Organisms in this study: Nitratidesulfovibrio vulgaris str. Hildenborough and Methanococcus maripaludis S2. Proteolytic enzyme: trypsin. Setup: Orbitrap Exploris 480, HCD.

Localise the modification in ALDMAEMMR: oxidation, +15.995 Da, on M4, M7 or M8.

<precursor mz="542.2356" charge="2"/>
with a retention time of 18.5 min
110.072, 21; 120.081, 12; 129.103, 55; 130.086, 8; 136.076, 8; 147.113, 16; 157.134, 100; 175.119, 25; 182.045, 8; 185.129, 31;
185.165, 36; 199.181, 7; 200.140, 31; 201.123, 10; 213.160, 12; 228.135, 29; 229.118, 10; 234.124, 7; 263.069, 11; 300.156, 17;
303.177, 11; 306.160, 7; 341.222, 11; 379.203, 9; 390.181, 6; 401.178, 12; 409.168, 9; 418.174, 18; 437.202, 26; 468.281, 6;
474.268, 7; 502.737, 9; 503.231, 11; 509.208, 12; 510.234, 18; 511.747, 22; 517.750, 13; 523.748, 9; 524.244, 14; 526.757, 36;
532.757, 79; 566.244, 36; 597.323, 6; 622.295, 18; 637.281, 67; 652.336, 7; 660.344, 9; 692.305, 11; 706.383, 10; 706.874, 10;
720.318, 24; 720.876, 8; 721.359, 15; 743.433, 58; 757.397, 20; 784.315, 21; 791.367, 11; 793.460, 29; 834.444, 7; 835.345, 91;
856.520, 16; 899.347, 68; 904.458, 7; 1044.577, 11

ALDM(+15.99)AEMMR, with M4 as the site. Supporting ion data: y3 at 437.202, y4 at 566.244 and y5 at 637.281. Fit: M4, not M7. It is M4, and not M8, that fits y3 at 437.202, y4 at 566.244 and y5 at 637.281.

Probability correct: 99%
Fragment annotation:
- 157.134: a2
- 175.119: y1
- 185.129: b2
- 300.156: b3
- 306.160: y2
- 437.202: y3
- 510.234: precursor-CH4SO^2+
- 566.244: y4
- 637.281: y5
- 720.318: y6-CH4SO
- 784.315: y6
- 835.345: y7-CH4SO
- 899.347: y7